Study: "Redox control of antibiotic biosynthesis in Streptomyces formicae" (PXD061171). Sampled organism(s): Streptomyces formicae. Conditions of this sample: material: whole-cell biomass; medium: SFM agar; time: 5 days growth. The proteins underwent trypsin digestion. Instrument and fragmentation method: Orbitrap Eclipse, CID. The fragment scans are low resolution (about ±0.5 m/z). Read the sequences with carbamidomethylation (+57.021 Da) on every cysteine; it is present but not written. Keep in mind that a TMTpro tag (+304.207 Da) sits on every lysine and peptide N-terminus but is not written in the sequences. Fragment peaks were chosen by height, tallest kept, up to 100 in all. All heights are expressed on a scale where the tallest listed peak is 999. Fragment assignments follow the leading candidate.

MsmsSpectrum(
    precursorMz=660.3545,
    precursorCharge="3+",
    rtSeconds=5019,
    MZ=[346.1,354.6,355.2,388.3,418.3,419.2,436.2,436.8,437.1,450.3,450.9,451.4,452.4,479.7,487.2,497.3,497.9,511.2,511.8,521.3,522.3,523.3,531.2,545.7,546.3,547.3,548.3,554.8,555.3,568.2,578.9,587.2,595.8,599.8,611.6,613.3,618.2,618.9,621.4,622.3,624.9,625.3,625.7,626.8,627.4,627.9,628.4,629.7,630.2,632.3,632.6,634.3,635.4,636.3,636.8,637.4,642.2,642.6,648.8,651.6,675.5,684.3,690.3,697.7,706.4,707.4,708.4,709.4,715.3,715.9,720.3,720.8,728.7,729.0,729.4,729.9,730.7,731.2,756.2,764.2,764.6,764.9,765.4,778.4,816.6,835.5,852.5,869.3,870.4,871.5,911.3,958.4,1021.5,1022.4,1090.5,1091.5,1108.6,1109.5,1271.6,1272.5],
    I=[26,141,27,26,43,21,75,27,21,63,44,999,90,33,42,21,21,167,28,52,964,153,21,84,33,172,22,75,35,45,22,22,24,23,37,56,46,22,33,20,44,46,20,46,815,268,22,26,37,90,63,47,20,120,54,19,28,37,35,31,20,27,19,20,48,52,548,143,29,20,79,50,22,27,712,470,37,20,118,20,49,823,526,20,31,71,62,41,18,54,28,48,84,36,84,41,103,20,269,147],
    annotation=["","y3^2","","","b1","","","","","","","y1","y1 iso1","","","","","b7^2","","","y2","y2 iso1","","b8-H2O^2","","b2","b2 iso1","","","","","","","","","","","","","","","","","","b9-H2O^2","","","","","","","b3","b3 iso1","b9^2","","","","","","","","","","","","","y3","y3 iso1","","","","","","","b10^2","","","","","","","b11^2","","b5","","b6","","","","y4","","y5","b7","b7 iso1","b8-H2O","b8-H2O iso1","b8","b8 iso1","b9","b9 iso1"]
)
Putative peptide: LESSGGWSYWAK (prob. 0.99)
Modified residues: only the fixed ones
Theoretical neutral mass: 1978.0446 Da
Precursor error: -1.5 ppm
Intensity explained: 65%
Bonds covered: 10 of 11
Neutral mass: 1978.042 Da
Cleavage: one end was not made by the enzyme
Residues the ladder does not order: S4-G5